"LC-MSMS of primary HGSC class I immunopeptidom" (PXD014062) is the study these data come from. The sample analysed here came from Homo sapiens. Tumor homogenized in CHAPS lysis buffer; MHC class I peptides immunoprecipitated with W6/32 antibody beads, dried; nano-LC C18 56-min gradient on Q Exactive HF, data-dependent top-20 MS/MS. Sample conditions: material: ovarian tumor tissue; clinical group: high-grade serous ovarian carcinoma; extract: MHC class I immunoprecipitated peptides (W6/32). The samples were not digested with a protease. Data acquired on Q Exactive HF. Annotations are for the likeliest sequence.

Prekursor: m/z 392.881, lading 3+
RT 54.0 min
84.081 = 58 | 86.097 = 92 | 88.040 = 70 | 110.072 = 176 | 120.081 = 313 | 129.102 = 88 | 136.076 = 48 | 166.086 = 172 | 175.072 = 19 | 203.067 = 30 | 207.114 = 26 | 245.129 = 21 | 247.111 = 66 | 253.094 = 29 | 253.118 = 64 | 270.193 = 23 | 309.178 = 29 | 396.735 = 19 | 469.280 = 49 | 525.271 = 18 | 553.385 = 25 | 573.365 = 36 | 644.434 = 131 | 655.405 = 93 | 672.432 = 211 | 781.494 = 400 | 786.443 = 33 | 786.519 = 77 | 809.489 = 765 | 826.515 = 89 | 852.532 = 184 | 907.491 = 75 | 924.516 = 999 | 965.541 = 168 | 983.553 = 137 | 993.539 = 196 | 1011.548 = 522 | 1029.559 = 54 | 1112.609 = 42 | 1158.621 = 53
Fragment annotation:
| m/z | ion |
|---|---|
| 166.086 | y1 +F |
| 253.118 | y2 +S |
| 573.365 | b4 |
| 672.432 | b5 +V |
| 809.489 | b6 +H |
| 924.516 | b7 +D |
| 1011.548 | b8 +S |
| 655.405 | b5-NH3 |
| 396.735 | b6-NH3 2+ |
| 907.491 | b7-NH3 |
| 993.539 | b8-H2O |
| 644.434 | a5 |
| 781.494 | a6 |
| 983.553 | a8 |
| 175.072 | internal DS-CO |
| 203.067 | internal DS |
| 253.094 | internal HD |
| 86.097 | L/I immonium |
| 88.040 | D immonium |
| 110.072 | H immonium |
| 120.081 | F immonium |
What it could be: {"RRFLVHDSF": "near certain, 99%"}
PTMs: none
Elemental formula: C54H81N17O13
Monoisotopic mass: 1175.6200 Da
Backbone bonds with an ion: 5 of 8
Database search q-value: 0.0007
Protein match: Basement membrane-specific heparan sulfate proteoglycan core protein (HSPG2, P98160)
Taxon: Homo sapiens
Order taken from the database: R1-L4